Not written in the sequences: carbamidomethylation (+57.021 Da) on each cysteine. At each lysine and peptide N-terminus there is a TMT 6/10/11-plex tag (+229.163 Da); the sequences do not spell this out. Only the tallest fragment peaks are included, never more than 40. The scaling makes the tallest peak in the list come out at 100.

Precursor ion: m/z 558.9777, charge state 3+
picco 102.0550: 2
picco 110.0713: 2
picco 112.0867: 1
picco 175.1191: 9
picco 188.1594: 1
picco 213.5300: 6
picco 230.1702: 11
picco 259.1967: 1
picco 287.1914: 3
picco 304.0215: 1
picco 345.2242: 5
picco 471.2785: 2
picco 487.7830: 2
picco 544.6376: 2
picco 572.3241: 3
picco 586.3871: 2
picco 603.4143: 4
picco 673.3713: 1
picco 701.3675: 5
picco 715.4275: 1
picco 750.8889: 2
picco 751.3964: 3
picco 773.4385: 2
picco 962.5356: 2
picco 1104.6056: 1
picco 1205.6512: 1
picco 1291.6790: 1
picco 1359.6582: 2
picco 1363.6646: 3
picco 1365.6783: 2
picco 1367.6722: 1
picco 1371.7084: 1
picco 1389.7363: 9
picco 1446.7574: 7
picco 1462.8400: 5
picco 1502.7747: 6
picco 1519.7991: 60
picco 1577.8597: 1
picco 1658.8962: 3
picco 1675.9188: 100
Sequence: GPSTENQEAKR
Estimated probability: 90%
Share of listed intensity explained: 18%; Bonds covered: 7 of 10; Protein match: Golgi-specific brefeldin A-resistance guanine nucleotide exchange factor 1 (GBF1, Q92538); Location: 1096-1106; Order taken from the database: N6-E8, A9-K10
Peak annotations: 102.0550 [Imm-E]; 112.0867 [Imm-R-NH3]; 175.1191 [y1]; 230.1702 [tag ion]; 259.1967 [a1]; 287.1914 [b1]; 471.2785 [b3]; 487.7830 [y6^2+]; 572.3241 [b4]; 586.3871 [y3-NH3]; 603.4143 [y3]; 673.3713 [a5]; 701.3675 [b5]; 715.4275 [y4-NH3]; 1291.6790 [y9]; 1371.7084 [y10-NH3]

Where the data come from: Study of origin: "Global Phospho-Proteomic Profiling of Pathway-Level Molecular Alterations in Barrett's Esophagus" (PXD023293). Origin (species): Homo sapiens. Experimental condition: material: esophageal biopsy; multiplexed: Barrett's esophagus, paired adjacent normal and non-Barrett's control biopsies. The proteins had been digested by trypsin. The experiment used Q Exactive HF-X as its mass spectrometer. Multiply charged fragments may be listed at their singly charged m/z, since the data were charge-deconvoluted.